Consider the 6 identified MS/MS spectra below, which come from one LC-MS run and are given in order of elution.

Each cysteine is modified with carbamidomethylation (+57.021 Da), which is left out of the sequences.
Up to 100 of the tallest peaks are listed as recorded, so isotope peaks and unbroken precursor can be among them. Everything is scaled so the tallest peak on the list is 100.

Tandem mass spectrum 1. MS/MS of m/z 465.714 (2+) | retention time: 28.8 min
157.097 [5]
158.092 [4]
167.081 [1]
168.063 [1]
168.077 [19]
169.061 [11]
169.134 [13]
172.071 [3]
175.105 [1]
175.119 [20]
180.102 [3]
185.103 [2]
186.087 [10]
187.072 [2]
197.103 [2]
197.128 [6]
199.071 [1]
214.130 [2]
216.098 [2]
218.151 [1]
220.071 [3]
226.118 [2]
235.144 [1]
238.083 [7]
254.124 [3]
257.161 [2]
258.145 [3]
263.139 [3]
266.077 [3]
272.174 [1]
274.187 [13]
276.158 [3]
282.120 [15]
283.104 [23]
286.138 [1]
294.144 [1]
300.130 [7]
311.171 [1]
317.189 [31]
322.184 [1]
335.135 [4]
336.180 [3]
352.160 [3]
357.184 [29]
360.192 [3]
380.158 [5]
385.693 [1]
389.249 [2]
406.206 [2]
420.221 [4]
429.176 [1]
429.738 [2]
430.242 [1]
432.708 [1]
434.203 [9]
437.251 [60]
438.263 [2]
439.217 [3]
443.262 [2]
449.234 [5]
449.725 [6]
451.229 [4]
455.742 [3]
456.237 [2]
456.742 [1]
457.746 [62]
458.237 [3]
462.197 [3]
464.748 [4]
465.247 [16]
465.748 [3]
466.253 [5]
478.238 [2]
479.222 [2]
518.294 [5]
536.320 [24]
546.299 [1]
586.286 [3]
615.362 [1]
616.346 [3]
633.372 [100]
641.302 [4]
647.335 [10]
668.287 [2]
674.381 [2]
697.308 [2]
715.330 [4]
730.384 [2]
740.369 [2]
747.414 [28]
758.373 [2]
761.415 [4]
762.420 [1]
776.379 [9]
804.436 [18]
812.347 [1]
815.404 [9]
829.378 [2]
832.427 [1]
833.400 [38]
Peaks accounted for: 199.071 (b2-17) | 216.098 (b2) | 258.145 (y2-18) | 276.158 (y2) | 439.217 (y3) | 586.286 (y4) | 697.308 (y5-18) | 715.330 (y5) | 812.347 (y6-17) | 829.378 (y6)
Candidate: TNEFYEK
ID confidence: 90%
Could also be: nothing close

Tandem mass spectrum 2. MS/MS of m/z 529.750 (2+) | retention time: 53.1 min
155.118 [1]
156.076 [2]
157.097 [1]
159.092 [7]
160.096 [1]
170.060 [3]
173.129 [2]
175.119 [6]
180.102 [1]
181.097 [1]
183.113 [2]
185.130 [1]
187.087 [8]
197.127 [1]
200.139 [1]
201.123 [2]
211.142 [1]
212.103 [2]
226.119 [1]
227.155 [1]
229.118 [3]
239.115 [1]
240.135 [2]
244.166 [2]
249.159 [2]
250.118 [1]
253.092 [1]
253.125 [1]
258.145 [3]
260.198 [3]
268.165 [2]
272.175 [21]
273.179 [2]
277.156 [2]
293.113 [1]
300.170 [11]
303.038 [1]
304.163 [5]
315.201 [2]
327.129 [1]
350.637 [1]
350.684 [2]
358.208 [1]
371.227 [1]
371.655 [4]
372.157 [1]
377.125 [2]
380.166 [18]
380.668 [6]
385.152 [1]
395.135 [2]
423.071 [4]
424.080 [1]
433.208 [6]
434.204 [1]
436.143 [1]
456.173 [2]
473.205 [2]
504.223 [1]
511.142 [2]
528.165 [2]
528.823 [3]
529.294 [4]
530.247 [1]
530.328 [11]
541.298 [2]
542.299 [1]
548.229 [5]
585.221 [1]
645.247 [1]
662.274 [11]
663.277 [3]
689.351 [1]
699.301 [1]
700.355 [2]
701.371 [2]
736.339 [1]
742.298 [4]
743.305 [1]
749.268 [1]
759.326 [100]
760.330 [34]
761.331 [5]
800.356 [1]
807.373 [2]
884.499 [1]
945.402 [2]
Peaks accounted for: 159.092 (imm. W) | 160.096 (imm. W 13C) | 175.119 (y1) | 212.103 (int PN) | 272.175 (a2) | 273.179 (a2 13C) | 300.170 (b2) | 304.163 (y2) | 327.129 (int PND) | 371.655 (y6-17^2) | 372.157 (y6-17^2 13C) | 380.166 (y6^2) | 380.668 (y6^2 13C) | 433.208 (y3) | 456.173 (int PNDE) | 473.205 (y7^2) | 548.229 (y4) | 645.247 (y5-17) | 662.274 (y5) | 663.277 (y5 13C) | 742.298 (y6-17) | 743.305 (y6-17 13C) | 759.326 (y6) | 760.330 (y6 13C) | 761.331 (y6 13C2) | 945.402 (y7)
Candidate: IWPNDEER
ID confidence: 99%
Could also be: nothing close

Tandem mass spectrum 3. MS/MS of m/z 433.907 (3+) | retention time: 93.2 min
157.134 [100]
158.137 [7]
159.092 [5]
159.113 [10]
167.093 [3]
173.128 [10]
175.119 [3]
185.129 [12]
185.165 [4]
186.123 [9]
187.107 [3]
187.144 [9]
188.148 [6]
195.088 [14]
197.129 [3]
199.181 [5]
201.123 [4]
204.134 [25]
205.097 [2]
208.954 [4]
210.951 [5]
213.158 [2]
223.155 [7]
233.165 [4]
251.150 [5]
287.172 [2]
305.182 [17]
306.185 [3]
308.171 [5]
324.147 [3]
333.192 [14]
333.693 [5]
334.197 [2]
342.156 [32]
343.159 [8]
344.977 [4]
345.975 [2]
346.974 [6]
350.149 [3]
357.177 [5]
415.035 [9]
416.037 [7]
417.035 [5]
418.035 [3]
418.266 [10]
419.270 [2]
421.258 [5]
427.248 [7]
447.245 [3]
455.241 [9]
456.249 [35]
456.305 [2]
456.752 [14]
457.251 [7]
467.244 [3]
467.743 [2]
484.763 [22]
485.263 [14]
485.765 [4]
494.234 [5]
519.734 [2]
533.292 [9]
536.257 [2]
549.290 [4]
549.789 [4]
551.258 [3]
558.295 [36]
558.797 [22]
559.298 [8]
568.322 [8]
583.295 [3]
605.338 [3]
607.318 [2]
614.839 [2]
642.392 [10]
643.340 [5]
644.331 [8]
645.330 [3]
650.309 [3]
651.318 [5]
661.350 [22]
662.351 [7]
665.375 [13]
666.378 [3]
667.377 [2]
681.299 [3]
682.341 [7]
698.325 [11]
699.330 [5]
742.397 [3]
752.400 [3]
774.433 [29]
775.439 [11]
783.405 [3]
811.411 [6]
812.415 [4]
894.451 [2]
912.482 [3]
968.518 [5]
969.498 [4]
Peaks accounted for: 157.134 (a2) | 158.137 (a2 13C) | 167.093 (int GH-28) | 185.129 (b2) | 186.123 (y2-18) | 187.107 (y2-17) | 195.088 (int GH) | 201.123 (y4-17^2) | 204.134 (y2) | 205.097 (int FG) | 223.155 (int HI-28) | 251.150 (int HI) | 287.172 (y3-18) | 305.182 (y3) | 306.185 (y3 13C) | 308.171 (int GHI) | 342.156 (int FGH) | 343.159 (int FGH 13C) | 357.177 (int IQD) | 418.266 (y4) | 419.270 (y4 13C) | 447.245 (y8-18^2) | 455.241 (int IFGH) | 456.249 (y8^2) | 456.752 (y8^2 13C) | 457.251 (y8^2 13C2) | 484.763 (y9^2) | 485.263 (y9^2 13C) | 485.765 (y9^2 13C2) | 494.234 (int HIQD) | 533.292 (y5) | 549.290 (y10-18^2) | 549.789 (y10-18^2 13C) | 558.295 (y10^2) | 558.797 (y10^2 13C) | 559.298 (y10^2 13C2) | 614.839 (y11^2) | 643.340 (y6-18) | 644.331 (y6-17) | 645.330 (y6-17 13C) | 661.350 (y6) | 662.351 (y6 13C) | 774.433 (y7) | 775.439 (y7 13C) | 968.518 (y9)
Candidate: AIFGHIQDLTGK
ID confidence: 99%
Could also be: nothing close

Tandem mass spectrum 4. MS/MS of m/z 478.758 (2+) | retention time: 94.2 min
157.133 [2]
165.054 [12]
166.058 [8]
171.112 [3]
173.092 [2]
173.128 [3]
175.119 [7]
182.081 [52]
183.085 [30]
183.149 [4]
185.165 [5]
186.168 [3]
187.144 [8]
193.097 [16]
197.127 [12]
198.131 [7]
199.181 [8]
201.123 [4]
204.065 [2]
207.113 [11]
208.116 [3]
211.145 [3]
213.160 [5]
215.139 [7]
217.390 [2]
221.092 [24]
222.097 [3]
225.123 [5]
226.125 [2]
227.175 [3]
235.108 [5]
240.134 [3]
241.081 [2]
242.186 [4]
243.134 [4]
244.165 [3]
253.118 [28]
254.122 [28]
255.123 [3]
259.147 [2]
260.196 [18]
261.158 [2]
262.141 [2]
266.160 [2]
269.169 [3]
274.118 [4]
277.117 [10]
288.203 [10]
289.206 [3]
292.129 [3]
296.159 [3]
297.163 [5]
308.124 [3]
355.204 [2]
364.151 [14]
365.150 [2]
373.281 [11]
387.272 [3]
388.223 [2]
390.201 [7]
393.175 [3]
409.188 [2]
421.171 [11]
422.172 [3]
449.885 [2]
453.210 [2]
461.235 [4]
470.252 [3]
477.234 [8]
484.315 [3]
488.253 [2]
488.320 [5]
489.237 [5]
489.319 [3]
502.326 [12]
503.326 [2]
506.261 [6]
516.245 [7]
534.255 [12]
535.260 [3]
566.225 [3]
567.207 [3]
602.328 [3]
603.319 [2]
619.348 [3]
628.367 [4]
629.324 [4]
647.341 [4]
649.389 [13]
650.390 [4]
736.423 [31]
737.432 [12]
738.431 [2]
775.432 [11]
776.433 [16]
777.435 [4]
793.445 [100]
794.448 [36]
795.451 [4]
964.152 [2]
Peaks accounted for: 193.097 (a2) | 199.181 (int LL-28) | 207.113 (int SF-28) | 208.116 (int SF-28 13C) | 215.139 (int EL-28) | 221.092 (b2) | 222.097 (b2 13C) | 225.123 (int EL-18) | 227.175 (int LL) | 235.108 (int SF) | 242.186 (y2-18) | 243.134 (int EL) | 260.196 (y2) | 274.118 (int GSF-18) | 277.117 (int FE) | 292.129 (int GSF) | 308.124 (b3) | 364.151 (int SFE) | 365.150 (int SFE 13C) | 373.281 (y3) | 388.223 (y7-18^2) | 390.201 (int FEL) | 421.171 (int GSFE) | 422.172 (int GSFE 13C) | 477.234 (int SFEL) | 484.315 (y4-18) | 502.326 (y4) | 503.326 (y4 13C) | 566.225 (b5-18) | 649.389 (y5) | 650.390 (y5 13C) | 736.423 (y6) | 737.432 (y6 13C) | 738.431 (y6 13C2) | 775.432 (y7-18) | 793.445 (y7) | 794.448 (y7 13C) | 795.451 (y7 13C2)
Candidate: YGSFELLK
ID confidence: 99%
Could also be: nothing close

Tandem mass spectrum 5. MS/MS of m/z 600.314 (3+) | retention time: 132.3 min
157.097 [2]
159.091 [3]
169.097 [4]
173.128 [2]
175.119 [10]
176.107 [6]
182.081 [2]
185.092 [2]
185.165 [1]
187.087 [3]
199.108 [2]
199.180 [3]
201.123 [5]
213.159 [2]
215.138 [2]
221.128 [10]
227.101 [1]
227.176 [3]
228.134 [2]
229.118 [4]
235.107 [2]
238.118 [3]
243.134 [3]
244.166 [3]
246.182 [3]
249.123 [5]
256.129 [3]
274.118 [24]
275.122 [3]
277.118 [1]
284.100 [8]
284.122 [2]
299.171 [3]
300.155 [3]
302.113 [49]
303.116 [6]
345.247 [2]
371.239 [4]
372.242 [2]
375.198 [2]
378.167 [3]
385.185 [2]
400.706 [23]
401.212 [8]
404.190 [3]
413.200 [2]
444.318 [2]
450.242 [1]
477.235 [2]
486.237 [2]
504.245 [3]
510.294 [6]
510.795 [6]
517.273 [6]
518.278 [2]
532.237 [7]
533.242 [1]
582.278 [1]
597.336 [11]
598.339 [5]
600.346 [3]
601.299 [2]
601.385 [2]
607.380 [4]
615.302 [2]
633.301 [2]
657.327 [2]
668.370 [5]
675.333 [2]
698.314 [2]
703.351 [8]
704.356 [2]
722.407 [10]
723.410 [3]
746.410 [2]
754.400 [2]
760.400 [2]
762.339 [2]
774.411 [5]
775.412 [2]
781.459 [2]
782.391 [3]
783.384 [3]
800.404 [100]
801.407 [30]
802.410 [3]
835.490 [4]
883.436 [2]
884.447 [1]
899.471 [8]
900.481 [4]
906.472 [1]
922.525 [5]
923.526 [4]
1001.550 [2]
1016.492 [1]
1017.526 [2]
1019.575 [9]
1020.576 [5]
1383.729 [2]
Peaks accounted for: 173.128 (y3^2) | 221.128 (a2) | 246.182 (y2) | 249.123 (b2) | 345.247 (y3) | 444.318 (y4) | 486.237 (b5-18) | 504.245 (b5) | 510.294 (y9^2) | 510.795 (y9^2 13C) | 607.380 (y5) | 633.301 (b6-18) | 722.407 (y6) | 723.410 (y6 13C) | 762.339 (b7-18) | 835.490 (y7) | 922.525 (y8) | 923.526 (y8 13C) | 1019.575 (y9) | 1020.576 (y9 13C)
Candidate: FTPASFEPSIDYVVVK
ID confidence: 99%
Could also be: nothing close

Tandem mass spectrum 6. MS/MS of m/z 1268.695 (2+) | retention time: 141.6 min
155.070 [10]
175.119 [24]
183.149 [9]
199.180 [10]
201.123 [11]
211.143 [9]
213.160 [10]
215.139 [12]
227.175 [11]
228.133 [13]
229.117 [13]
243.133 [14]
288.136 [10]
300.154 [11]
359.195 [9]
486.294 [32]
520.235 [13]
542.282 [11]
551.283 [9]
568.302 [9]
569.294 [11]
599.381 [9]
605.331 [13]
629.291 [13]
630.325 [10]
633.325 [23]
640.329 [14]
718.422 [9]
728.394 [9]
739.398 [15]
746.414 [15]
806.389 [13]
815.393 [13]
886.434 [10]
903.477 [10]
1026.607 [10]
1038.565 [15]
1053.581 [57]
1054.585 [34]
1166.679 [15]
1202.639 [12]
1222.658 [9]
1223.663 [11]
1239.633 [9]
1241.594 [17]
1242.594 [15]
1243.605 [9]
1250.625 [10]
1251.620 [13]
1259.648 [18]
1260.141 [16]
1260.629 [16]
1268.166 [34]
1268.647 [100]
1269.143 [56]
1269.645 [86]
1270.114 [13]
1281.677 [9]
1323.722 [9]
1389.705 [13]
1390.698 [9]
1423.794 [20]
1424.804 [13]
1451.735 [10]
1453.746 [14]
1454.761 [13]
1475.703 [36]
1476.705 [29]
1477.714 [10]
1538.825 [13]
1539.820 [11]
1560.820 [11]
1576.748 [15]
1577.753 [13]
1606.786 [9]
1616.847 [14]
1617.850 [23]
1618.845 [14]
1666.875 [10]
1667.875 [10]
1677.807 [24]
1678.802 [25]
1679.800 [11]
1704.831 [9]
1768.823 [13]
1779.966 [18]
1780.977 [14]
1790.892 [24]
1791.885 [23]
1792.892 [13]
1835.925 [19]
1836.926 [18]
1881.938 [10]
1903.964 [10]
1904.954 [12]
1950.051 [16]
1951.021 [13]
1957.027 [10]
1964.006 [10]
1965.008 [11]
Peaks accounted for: 486.294 (y4) | 569.294 (b6-18) | 599.381 (y5) | 640.329 (b7-18) | 739.398 (b8-18) | 1053.581 (y9) | 1054.585 (y9 13C) | 1166.679 (y10) | 1239.633 (b13-18) | 1423.794 (y13) | 1424.804 (y13 13C) | 1538.825 (y14) | 1539.820 (y14 13C) | 1666.875 (y15) | 1667.875 (y15 13C) | 1779.966 (y16) | 1780.977 (y16 13C) | 1950.051 (y18)
Candidate: EGSITVAVLQDGSIIPVEELPLEK
ID confidence: 90%
Could also be: nothing close

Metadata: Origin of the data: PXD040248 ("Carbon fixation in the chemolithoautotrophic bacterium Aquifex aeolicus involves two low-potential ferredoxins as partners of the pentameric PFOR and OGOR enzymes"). Species sampled: Aquifex aeolicus. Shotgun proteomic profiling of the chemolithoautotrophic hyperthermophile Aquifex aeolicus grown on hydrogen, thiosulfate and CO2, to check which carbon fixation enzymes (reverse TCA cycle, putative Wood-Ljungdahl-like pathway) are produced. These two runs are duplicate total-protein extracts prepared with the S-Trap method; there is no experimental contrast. Digestion: trypsin. Tandem mass spectra were obtained on Q Exactive by means of HCD fragmentation.